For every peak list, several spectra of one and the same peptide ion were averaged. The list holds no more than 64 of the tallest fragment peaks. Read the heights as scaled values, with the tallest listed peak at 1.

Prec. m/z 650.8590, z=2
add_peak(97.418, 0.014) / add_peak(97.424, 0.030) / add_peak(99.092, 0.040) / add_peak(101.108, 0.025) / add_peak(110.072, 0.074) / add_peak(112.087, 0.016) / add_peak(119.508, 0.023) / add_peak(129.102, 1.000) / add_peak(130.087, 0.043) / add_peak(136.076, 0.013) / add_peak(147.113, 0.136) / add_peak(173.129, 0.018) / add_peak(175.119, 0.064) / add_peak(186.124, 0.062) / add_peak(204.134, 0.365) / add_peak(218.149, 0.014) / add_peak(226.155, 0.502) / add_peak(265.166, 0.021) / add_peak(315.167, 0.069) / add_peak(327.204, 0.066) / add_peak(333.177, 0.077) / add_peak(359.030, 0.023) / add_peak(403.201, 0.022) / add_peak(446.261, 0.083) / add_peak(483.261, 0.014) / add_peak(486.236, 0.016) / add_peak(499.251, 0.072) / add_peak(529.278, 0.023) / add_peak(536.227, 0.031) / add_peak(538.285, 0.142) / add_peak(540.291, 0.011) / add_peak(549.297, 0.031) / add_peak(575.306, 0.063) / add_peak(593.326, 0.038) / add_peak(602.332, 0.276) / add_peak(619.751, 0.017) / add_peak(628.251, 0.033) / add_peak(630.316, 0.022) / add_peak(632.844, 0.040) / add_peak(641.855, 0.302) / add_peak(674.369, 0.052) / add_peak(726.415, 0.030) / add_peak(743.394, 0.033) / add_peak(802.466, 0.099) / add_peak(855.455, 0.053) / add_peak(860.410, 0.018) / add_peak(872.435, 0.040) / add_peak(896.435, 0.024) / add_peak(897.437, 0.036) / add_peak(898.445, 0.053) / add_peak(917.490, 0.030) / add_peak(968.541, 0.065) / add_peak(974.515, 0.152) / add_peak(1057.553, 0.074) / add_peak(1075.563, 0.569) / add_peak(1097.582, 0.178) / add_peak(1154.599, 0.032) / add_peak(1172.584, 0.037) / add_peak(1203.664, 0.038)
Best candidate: PKTGDKVELEGK (0.99)
Formula: C56H97N15O20; Explained intensity: 86%; Source protein: Integration host factor subunit beta (ihfB, P0A6Y1); Order not fixed by the main ion series: none
Peak labels: 147.113 -> y1, 204.134 -> y2, 333.177 -> y3, 446.261 -> y4, 575.306 -> y5, 674.369 -> y6, 802.466 -> y7, 917.490 -> y8, 974.515 -> y9, 1075.563 -> y10, 538.285 -> y10^2, 1203.664 -> y11, 602.332 -> y11^2, 226.155 -> b2, 327.204 -> b3, 499.251 -> b5, 726.415 -> b7, 855.455 -> b8, 968.541 -> b9, 1097.582 -> b10, 549.297 -> b10^2, 1154.599 -> b11, 129.102 -> y1-18, 130.087 -> y1-17, 186.124 -> y2-18, 315.167 -> y3-18, 1057.553 -> y10-18, 529.278 -> y10-18^2, 593.326 -> y11-18^2, 540.291 -> b10-18^2, 641.855 -> parent-18^2, 101.108 -> imm. K

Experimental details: Organism of origin: Escherichia coli. MS/MS fragmentation: HCD.